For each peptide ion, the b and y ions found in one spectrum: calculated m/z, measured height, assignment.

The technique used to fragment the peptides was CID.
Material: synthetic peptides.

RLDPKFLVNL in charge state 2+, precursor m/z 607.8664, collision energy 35
(246.145, 7) [y2] (270.192, 3) [b2] (345.213, 4) [y3] (367.234, 2) [y6(2+)]
(385.219, 100) [b3] (435.763, 4) [b7(2+)] (458.297, 8) [y4] (482.272, 2) [b4]
(485.298, 20) [b8(2+)] (529.816, 5) [y9(2+)] (542.319, 24) [b9(2+)] (757.436, 6) [b6]
(830.513, 64) [y7] (870.520, 12) [b7] (969.588, 22) [b8] (1083.631, 1) [b9]

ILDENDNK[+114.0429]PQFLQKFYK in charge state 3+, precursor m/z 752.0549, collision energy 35
(227.175, 4) [b2] (342.202, 5) [b3] (357.203, 1) [y5(2+)] (413.745, 2) [y6(2+)]
(457.245, 3) [y3] (471.245, 3) [b4] (487.279, 2) [y7(2+)] (528.751, 2) [b8(2+)]
(551.308, 1) [y8(2+)] (585.340, 5) [y4] (599.835, 17) [y9(2+)] (641.307, 1) [b10(2+)]
(700.315, 5) [b6] (713.398, 6) [y5] (714.841, 30) [b11(2+)] (720.904, 11) [y10(2+)]
(771.383, 2) [b12(2+)] (777.925, 20) [y11(2+)] (814.358, 2) [b7] (826.482, 7) [y6]
(835.438, 11) [y12(2+)] (892.460, 16) [y13(2+)] (899.460, 9) [b14(2+)] (956.981, 34) [y14(2+)]
(972.994, 1) [b15(2+)] (973.551, 4) [y7] (1014.495, 100) [y15(2+)] (1054.526, 6) [b16(2+)]
(1056.496, 6) [b8] (1071.037, 16) [y16(2+)] (1198.662, 5) [y9]

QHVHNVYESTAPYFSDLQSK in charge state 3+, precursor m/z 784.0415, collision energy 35
(362.203, 1) [y3] (439.717, 3) [b7(2+)] (475.287, 3) [y4] (504.238, 5) [b8(2+)]
(542.769, 49) [y9(2+)] (547.754, 4) [b9(2+)] (578.288, 11) [y10(2+)] (590.314, 8) [y5]
(598.278, 8) [b10(2+)] (616.295, 18) [b5] (628.812, 1) [y11(2+)] (633.797, 49) [b11(2+)]
(672.328, 3) [y12(2+)] (677.346, 8) [y6] (682.323, 4) [b12(2+)] (715.363, 1) [b6]
(763.855, 8) [b13(2+)] (824.415, 9) [y7] (837.389, 12) [b14(2+)] (867.915, 3) [y15(2+)]
(880.905, 5) [b15(2+)] (938.418, 3) [b16(2+)] (987.478, 4) [y8] (994.961, 5) [b17(2+)]
(1007.469, 3) [b8] (1043.000, 1) [y18(2+)] (1058.990, 11) [b18(2+)] (1084.531, 100) [y9]
(1094.501, 1) [b9] (1102.506, 3) [b19(2+)] (1155.568, 8) [y10] (1195.549, 4) [b10]
(1266.586, 12) [b11]

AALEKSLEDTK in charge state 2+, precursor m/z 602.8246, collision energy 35
(256.166, 7) [b3] (303.161, 1) [y5(2+)] (357.213, 7) [b7(2+)] (385.208, 6) [b4]
(410.724, 4) [y7(2+)] (475.245, 16) [y8(2+)] (479.248, 1) [b9(2+)] (513.303, 3) [b5]
(529.772, 3) [b10(2+)] (531.787, 100) [y9(2+)] (567.306, 31) [y10(2+)] (713.419, 1) [b7]
(820.441, 56) [y7] (949.484, 46) [y8] (1058.536, 21) [b10] (1062.568, 9) [y9]

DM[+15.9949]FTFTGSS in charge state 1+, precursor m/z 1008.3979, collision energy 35
(410.138, 3) [b3] (498.219, 13) [y5] (511.186, 13) [b4] (599.267, 8) [y6]
(658.254, 23) [b5] (746.336, 24) [y7] (759.302, 63) [b6] (816.323, 35) [b7]
(893.371, 10) [y8] (903.355, 100) [b8]

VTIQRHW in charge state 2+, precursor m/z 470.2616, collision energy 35
(201.123, 17) [b2] (205.097, 33) [y1] (314.207, 5) [b3] (342.156, 13) [y2]
(368.217, 53) [b6(2+)] (370.204, 100) [y5(2+)] (420.727, 81) [y6(2+)] (442.266, 9) [b4]
(498.257, 25) [y3] (598.367, 16) [b5] (626.316, 59) [y4] (735.426, 76) [b6]
(739.400, 59) [y5] (840.448, 9) [y6]

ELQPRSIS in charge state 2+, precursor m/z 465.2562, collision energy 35
(243.134, 4) [b2] (344.193, 8) [y6(2+)] (371.193, 12) [b3] (400.735, 2) [y7(2+)]
(412.735, 17) [b7(2+)] (559.320, 100) [y5] (687.378, 17) [y6] (800.462, 3) [y7]
(824.462, 2) [b7]

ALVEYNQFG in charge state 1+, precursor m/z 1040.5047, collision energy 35
(413.239, 2) [b4] (465.209, 3) [y4] (576.303, 6) [b5] (628.273, 8) [y5]
(690.346, 9) [b6] (757.315, 9) [y6] (818.404, 44) [b7] (856.384, 8) [y7]
(965.473, 100) [b8] (969.468, 2) [y8]

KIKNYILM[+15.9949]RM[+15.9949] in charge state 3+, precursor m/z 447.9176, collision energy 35
(166.053, 4) [y1] (242.186, 4) [b2] (291.641, 13) [y4(2+)] (322.154, 4) [y2]
(324.197, 3) [b5(2+)] (348.183, 5) [y5(2+)] (370.281, 3) [b3] (380.739, 27) [b6(2+)]
(429.714, 5) [y6(2+)] (437.281, 7) [b7(2+)] (469.190, 25) [y3] (484.324, 3) [b4]
(486.736, 3) [y7(2+)] (550.783, 11) [y8(2+)] (582.274, 100) [y4] (588.850, 8) [b9(2+)]
(607.325, 27) [y9(2+)] (647.388, 6) [b5] (695.358, 7) [y5] (760.472, 6) [b6]
(972.464, 1) [y7]

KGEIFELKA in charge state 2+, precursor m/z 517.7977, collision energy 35
(186.124, 2) [b2] (218.150, 11) [y2] (288.163, 2) [b5(2+)] (315.166, 4) [b3]
(331.234, 40) [y3] (352.684, 1) [b6(2+)] (360.718, 1) [y6(2+)] (409.226, 2) [b7(2+)]
(425.239, 5) [y7(2+)] (428.250, 12) [b4] (460.277, 7) [y4] (473.274, 15) [b8(2+)]
(575.319, 12) [b5] (607.345, 14) [y5] (704.361, 72) [b6] (720.429, 9) [y6]
(817.445, 100) [b7] (849.472, 5) [y7] (906.493, 46) [y8] (945.540, 3) [b8]

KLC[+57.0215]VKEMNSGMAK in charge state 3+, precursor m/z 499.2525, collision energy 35
(147.113, 2) [y1] (201.612, 1) [b3(2+)] (218.150, 3) [y2] (242.186, 2) [b2]
(369.667, 2) [y7(2+)] (379.715, 3) [b6(2+)] (402.217, 2) [b3] (406.212, 6) [y4]
(445.235, 5) [b7(2+)] (493.244, 67) [y5] (545.773, 2) [b9(2+)] (547.770, 8) [y10(2+)]
(574.284, 2) [b10(2+)] (607.287, 14) [y6] (627.786, 59) [y11(2+)] (629.380, 18) [b5]
(639.804, 3) [b11(2+)] (675.322, 12) [b12(2+)] (684.328, 100) [y12(2+)] (738.327, 12) [y7]
(758.423, 1) [b6] (867.370, 10) [y8] (995.465, 3) [y9] (1094.533, 1) [y10]

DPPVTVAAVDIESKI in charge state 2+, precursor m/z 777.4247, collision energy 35
(260.197, 5) [y2] (310.140, 9) [b3] (347.229, 11) [y3] (409.208, 21) [b4]
(476.271, 22) [y4] (510.256, 13) [b5] (573.324, 37) [y11(2+)] (589.356, 21) [y5]
(609.324, 45) [b6] (671.385, 44) [y13(2+)] (680.361, 45) [b7] (704.383, 49) [y6]
(711.877, 44) [b14(2+)] (719.911, 60) [y14(2+)] (751.398, 35) [b8] (803.451, 29) [y7]
(850.467, 80) [b9] (874.488, 53) [y8] (945.525, 100) [y9] (965.494, 18) [b10]
(1044.594, 31) [y10] (1078.578, 30) [b11] (1145.641, 56) [y11] (1207.620, 38) [b12]
(1244.710, 6) [y12] (1294.652, 31) [b13] (1341.762, 35) [y13] (1422.747, 11) [b14]

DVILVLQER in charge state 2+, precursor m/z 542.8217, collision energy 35
(175.119, 9) [y1] (215.103, 28) [b2] (304.162, 31) [y2] (328.187, 64) [b3]
(432.220, 70) [y3] (435.774, 75) [y7(2+)] (441.271, 100) [b4] (644.373, 88) [y5]
(653.423, 60) [b6] (757.457, 82) [y6] (781.482, 16) [b7] (870.541, 33) [y7]
(910.524, 9) [b8]